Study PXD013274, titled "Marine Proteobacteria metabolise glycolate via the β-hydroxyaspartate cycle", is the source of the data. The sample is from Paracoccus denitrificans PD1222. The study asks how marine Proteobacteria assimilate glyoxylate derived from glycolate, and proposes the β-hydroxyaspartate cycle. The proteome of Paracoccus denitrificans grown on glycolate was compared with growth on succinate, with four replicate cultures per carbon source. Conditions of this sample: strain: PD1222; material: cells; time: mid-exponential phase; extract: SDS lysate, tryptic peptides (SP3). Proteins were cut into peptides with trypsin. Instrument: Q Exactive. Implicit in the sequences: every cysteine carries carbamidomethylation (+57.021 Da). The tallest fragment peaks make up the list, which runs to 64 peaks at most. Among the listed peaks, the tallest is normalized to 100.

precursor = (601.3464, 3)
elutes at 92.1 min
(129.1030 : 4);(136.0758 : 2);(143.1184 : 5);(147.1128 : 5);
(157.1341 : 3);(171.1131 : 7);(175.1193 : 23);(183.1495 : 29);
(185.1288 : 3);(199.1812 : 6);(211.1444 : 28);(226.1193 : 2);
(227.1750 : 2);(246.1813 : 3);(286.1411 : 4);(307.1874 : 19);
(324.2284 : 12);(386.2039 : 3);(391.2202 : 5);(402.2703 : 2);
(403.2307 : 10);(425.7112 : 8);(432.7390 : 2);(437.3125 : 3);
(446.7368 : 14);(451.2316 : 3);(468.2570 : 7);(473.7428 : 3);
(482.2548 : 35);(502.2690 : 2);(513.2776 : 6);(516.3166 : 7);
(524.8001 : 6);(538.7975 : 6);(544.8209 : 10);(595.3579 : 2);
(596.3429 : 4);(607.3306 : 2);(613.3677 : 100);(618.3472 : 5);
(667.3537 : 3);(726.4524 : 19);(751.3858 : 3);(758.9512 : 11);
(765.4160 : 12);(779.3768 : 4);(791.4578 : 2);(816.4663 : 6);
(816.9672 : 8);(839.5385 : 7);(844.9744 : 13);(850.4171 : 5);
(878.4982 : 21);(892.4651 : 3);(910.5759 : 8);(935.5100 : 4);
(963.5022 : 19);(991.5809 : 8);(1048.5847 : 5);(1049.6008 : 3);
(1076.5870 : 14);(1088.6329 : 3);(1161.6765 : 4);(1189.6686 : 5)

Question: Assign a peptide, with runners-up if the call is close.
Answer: LGDARPGPQALLPILDR 99%

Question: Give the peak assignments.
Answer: 143.1184 is a2 | 157.1341 is internal AL-CO | 171.1131 is b2 | 175.1193 is y1 | 183.1495 is internal LP-CO | 185.1288 is internal AL | 199.1812 is internal LL-CO | 211.1444 is internal LP | 226.1193 is internal PQ | 227.1750 is internal LL | 286.1411 is b3 | 307.1874 is y5²⁺ | 324.2284 is internal LLP | 386.2039 is y3-NH3 | 403.2307 is y3 | 437.3125 is internal LLPI | 446.7368 is b9²⁺ | 451.2316 is internal PGPQA | 473.7428 is b10-NH3²⁺ | 482.2548 is b10²⁺ | 513.2776 is b5 | 516.3166 is y4 | 538.7975 is b11²⁺ | 595.3579 is y5-H2O | 596.3429 is y5-NH3 | 613.3677 is y5 | 667.3537 is b7 | 726.4524 is y6 | 758.9512 is y14²⁺ | 816.4663 is y15²⁺ | 816.9672 is y15²⁺ 13C | 839.5385 is y7 | 844.9744 is y16²⁺ | 892.4651 is b9 | 910.5759 is y8 | 935.5100 is a10 | 963.5022 is b10 | 1048.5847 is a11 | 1076.5870 is b11 | 1161.6765 is a12 | 1189.6686 is b12